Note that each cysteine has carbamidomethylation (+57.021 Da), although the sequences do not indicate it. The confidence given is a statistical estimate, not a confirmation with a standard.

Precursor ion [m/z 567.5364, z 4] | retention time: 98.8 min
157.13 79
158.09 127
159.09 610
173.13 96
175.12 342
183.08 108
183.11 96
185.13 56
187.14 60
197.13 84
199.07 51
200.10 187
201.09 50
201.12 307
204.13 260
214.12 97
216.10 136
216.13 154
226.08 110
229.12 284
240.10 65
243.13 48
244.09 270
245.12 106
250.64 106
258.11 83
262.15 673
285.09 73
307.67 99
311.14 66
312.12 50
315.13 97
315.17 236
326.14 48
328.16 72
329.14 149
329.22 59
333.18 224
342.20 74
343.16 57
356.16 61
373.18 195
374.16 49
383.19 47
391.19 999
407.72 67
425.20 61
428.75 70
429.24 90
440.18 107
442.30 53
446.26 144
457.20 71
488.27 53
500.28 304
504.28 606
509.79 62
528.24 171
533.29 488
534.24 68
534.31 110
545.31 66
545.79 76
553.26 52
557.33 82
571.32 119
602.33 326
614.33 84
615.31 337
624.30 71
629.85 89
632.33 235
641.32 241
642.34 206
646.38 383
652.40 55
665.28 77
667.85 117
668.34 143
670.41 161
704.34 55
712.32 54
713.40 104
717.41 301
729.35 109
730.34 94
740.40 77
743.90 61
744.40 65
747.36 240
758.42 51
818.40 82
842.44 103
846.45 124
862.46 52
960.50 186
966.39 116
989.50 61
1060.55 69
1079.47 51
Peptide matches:
1. LDLSKLPNHANMWDQIESR (prob. 0.99)
PTMs: none
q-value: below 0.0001
Peaks accounted for: y1-NH3 (158.09), imm(W) (159.09), y1 (175.12), a2 (201.12), DQ-CO internal (216.10), SK internal (216.13), b2 (229.12), IE internal (243.13), DQ internal (244.09), y2-NH3 (245.12), y2 (262.15), y5-H2O^2 (307.67), LSK internal (329.22), b3 (342.20), y3-H2O (373.18), y3-NH3 (374.16), y3 (391.19), LSKL internal (442.30), y4 (504.28), b9^2 (509.79), b10^2 (545.31), b5 (557.33), b11^2 (602.33), y5-H2O (614.33), y5-NH3 (615.31), y5 (632.33), b6-H2O (652.40), PNHANM internal (665.28), b12^2 (667.85), b12^2 isotope (668.34), b6 (670.41), y6-H2O (729.35), y6-NH3 (730.34), y6 (747.36), b14^2 (818.40)

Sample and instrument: Species in the dataset: Alteromonas macleodii and Ruegeria pomeroyi DSS-3. The sample: strain: DSS-3; material: cells; medium: glucose + acetate. Proteolysis was carried out with trypsin. Spectra were acquired on Orbitrap Fusion.